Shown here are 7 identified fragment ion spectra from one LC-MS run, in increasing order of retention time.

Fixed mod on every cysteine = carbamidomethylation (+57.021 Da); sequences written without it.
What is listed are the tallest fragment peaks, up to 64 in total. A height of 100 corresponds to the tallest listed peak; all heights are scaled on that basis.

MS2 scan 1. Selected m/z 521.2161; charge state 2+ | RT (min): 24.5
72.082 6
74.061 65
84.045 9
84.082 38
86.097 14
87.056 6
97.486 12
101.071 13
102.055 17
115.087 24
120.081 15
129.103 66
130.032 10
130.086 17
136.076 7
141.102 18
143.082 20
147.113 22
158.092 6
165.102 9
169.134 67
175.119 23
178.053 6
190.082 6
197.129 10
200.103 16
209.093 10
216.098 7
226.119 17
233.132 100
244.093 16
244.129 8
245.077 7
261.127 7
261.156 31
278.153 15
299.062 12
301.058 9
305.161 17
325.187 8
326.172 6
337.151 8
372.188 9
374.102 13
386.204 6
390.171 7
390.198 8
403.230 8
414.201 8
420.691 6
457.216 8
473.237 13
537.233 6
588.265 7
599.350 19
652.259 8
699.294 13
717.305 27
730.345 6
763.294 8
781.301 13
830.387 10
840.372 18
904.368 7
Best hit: M(ox)IEDM(ox)ENK 99%
Assigned peaks: 147.113 [y1]; 261.156 [y2]; 390.198 [y3]; 537.233 [y4]; 652.259 [y5]; 781.301 [y6]; 261.127 [b2]; 390.171 [b3]; 129.103 [y1-H2O]; 130.086 [y1-NH3]; 244.129 [y2-NH3]; 372.188 [y3-H2O]; 473.237 [y4-CH4SO]; 588.265 [y5-CH4SO]; 717.305 [y6-CH4SO]; 763.294 [y6-H2O]; 830.387 [y7-CH4SO]; 197.129 [b2-CH4SO]; 326.172 [b3-CH4SO]; 233.132 [a2]; 84.045 [imm E-H2O]; 84.082 [imm K-NH3]; 86.097 [imm L/I]; 87.056 [imm N]; 102.055 [imm E]

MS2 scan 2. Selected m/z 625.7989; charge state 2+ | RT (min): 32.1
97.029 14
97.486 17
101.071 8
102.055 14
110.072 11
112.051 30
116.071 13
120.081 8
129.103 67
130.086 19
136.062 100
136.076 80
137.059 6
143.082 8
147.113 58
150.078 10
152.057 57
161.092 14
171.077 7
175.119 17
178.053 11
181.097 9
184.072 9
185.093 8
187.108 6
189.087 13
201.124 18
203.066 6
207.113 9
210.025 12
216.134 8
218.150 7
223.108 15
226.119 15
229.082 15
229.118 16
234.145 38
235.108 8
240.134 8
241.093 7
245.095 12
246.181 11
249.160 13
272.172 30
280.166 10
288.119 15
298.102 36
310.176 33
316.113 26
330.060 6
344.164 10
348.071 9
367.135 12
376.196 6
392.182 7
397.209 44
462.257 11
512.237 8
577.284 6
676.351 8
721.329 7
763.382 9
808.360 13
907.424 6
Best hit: M(ox)PVVSNSACAAK 90%
Assigned peaks: 147.113 [y1]; 218.150 [y2]; 721.329 [y7]; 808.360 [y8]; 907.424 [y9]; 245.095 [b2]; 344.164 [b3]; 129.103 [y1-H2O]; 130.086 [y1-NH3]; 201.124 [y2-NH3]; 181.097 [b2-CH4SO]; 280.166 [b3-CH4SO]

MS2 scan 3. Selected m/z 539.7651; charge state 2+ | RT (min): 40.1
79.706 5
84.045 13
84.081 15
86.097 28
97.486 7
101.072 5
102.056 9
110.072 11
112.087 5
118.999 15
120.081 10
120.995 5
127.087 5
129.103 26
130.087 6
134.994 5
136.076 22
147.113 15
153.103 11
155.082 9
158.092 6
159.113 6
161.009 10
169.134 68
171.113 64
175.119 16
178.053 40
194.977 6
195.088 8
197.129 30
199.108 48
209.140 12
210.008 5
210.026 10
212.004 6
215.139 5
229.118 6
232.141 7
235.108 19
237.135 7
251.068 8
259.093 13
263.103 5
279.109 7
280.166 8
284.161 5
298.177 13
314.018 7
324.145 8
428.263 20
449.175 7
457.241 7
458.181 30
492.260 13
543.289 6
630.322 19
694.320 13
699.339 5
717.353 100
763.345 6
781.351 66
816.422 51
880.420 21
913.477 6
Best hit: TPVSSDM(ox)LGR 99%
Assigned peaks: 175.119 [y1]; 232.141 [y2]; 492.260 [y4]; 694.320 [y6]; 781.351 [y7]; 880.420 [y8]; 199.108 [b2]; 298.177 [b3]; 158.092 [y1-NH3]; 428.263 [y4-CH4SO]; 543.289 [y5-CH4SO]; 630.322 [y6-CH4SO]; 717.353 [y7-CH4SO]; 763.345 [y7-H2O]; 816.422 [y8-CH4SO]; 913.477 [y9-CH4SO]; 280.166 [b3-H2O]; 171.113 [a2]; 284.161 [internal-PVS]; 86.097 [imm L/I]; 112.087 [imm R-NH3]

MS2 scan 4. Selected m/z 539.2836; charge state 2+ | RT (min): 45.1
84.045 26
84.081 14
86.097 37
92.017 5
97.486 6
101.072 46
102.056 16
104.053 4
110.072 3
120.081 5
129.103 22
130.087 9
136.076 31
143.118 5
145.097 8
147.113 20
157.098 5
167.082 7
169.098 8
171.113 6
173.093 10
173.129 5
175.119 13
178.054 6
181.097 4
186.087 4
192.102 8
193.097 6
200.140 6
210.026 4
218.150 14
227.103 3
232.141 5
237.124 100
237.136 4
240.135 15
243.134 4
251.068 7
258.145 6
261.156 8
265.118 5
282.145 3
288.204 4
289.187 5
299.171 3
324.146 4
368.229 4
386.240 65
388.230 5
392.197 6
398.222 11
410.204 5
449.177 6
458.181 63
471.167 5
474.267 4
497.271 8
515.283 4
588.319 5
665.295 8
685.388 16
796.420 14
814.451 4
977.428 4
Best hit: TYQGLEPAAK 99%
Assigned peaks: 147.113 [y1]; 218.150 [y2]; 289.187 [y3]; 386.240 [y4]; 515.283 [y5]; 258.145 [y5^2]; 685.388 [y7]; 265.118 [b2]; 129.103 [y1-H2O]; 130.087 [y1-NH3]; 200.140 [y2-H2O]; 368.229 [y4-H2O]; 497.271 [y5-H2O]; 796.420 [y8-NH3]; 398.222 [y8-H2O^2]; 237.124 [a2]; 143.118 [internal-GL-CO]; 169.098 [internal-PA]; 171.113 [internal-GL]; 186.087 [internal-QG]; 227.103 [internal-EP]; 240.135 [internal-PAA]; 243.134 [internal-LE]; 299.171 [internal-QGL]; 84.045 [imm E-H2O]; 84.081 [imm K-NH3]; 86.097 [imm L/I]; 101.072 [imm Q]; 102.056 [imm E]; 136.076 [imm Y]

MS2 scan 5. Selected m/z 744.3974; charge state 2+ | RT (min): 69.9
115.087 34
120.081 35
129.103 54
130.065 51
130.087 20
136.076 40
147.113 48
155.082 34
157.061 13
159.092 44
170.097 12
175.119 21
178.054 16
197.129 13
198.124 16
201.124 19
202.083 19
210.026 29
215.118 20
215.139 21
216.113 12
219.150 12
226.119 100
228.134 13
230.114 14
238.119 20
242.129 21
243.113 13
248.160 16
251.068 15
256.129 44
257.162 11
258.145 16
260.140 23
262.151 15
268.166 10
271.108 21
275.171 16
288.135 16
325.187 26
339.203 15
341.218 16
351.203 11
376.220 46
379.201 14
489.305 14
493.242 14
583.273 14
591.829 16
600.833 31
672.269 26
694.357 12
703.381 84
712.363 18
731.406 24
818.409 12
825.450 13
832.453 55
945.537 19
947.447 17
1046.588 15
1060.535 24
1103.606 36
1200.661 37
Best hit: WTPGTLTNQITQK 99%
Assigned peaks: 147.113 [y1]; 275.171 [y2]; 376.220 [y3]; 489.305 [y4]; 731.406 [y6]; 832.453 [y7]; 945.537 [y8]; 1046.588 [y9]; 1103.606 [y10]; 1200.661 [y11]; 600.833 [y11^2]; 288.135 [b2]; 129.103 [y1-H2O]; 130.087 [y1-NH3]; 257.162 [y2-H2O]; 258.145 [y2-NH3]; 591.829 [y11-H2O^2]; 260.140 [a2]; 238.119 [internal-TPG-H2O]; 256.129 [internal-TPG]; 159.092 [imm W]

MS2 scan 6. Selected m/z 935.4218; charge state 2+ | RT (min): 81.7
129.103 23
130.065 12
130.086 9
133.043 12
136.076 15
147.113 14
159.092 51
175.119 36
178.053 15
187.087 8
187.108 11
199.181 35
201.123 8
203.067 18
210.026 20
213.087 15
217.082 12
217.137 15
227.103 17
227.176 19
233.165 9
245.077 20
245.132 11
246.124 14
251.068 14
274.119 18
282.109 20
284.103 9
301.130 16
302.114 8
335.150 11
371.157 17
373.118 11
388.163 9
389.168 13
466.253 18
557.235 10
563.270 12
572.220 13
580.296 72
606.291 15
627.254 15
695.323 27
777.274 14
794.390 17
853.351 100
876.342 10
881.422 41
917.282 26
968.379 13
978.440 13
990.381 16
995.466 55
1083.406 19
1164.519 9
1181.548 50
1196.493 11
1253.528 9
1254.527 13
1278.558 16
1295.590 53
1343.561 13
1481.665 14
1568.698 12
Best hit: SDVSWNWNSVDNGPHR 99%
Assigned peaks: 175.119 [y1]; 466.253 [y4]; 580.296 [y5]; 695.323 [y6]; 794.390 [y7]; 881.422 [y8]; 995.466 [y9]; 1181.548 [y10]; 1295.590 [y11]; 1481.665 [y12]; 1568.698 [y13]; 203.067 [b2]; 389.168 [b4]; 563.270 [y5-NH3]; 978.440 [y9-NH3]; 1164.519 [y10-NH3]; 1278.558 [y11-NH3]; 371.157 [b4-H2O]; 557.235 [b5-H2O]; 187.108 [internal-VS]; 246.124 [internal-SW-CO]; 274.119 [internal-SW]; 301.130 [internal-WN]; 388.163 [internal-SWN]; 159.092 [imm W]

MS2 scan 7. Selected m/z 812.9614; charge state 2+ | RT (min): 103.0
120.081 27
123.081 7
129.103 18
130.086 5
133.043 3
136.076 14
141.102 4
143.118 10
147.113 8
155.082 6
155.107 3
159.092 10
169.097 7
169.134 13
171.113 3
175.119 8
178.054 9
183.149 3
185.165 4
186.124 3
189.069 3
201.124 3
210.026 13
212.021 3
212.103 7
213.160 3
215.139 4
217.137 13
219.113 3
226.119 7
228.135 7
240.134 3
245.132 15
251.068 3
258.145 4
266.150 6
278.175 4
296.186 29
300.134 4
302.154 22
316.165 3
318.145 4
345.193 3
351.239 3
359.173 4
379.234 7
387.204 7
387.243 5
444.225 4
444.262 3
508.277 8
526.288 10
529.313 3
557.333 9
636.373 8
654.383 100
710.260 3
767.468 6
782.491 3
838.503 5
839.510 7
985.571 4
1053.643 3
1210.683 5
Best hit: LMGIGPAFAIPPALEK 99%
Assigned peaks: 147.113 [y1]; 557.333 [y5]; 654.383 [y6]; 767.468 [y7]; 838.503 [y8]; 985.571 [y9]; 1210.683 [y12]; 245.132 [b2]; 302.154 [b3]; 129.103 [y1-H2O]; 130.086 [y1-NH3]; 258.145 [y2-H2O]; 636.373 [y6-H2O]; 217.137 [a2]; 141.102 [internal-PA-CO]; 143.118 [internal-GI-CO]; 155.082 [internal-GP]; 169.097 [internal-PA]; 171.113 [internal-GI]; 189.069 [internal-MG]; 219.113 [internal-AF]; 226.119 [internal-GPA]; 228.135 [internal-GIG]; 266.150 [internal-PPA]; 316.165 [internal-PAF]; 359.173 [internal-MGIG]; 379.234 [internal-AIPP]; 387.204 [internal-PAFA]; 508.277 [internal-PPALE]; 120.081 [imm F]

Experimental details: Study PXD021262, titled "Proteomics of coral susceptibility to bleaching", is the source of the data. Coral tissue and skeleton crushed, sonicated in 6 M urea, reduced (TCEP), alkylated (IAA), trypsin digested, C18 desalted with PRTC standard; 90 min 5–35% acetonitrile gradient on 40 cm C18 column, Q Exactive HF, DDA. Experimental condition: organism: Montipora capitata; material: coral tissue and skeletal matrix. The protein sample was treated with trypsin for digestion. For these spectra the fragmentation method was HCD.